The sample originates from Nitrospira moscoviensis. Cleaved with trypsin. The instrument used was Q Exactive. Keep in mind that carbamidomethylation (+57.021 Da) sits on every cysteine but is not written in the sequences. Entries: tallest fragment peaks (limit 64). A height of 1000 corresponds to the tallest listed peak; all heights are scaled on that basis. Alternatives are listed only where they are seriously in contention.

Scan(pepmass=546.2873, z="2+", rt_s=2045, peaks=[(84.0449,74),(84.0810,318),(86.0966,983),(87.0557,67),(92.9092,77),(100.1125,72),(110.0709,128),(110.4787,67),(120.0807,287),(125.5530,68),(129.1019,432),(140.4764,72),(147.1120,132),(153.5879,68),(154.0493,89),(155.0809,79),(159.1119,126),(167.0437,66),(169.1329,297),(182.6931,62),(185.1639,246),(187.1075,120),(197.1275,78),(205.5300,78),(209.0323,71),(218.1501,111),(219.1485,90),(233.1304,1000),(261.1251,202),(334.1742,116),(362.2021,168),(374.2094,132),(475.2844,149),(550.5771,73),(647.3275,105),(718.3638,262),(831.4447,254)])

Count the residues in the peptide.
It contains 11 residues.

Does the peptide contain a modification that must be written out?
Reportable modification: yes; oxidation on M1.

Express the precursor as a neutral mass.
1090.560 Da, from (m/z − 1.00728) × 2.

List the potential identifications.
  M[Oxidation]ILAGDIGGTK (confidence 0.99)

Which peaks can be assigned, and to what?
84.0810 → imm(K-NH3)
86.0966 → imm(L/I)
129.1019 → y1-H2O
147.1120 → y1
197.1275 → b2-CH4SO
233.1304 → a2
261.1251 → b2
362.2021 → y4
374.2094 → b3
475.2844 → y5
647.3275 → y7
718.3638 → y8
831.4447 → y9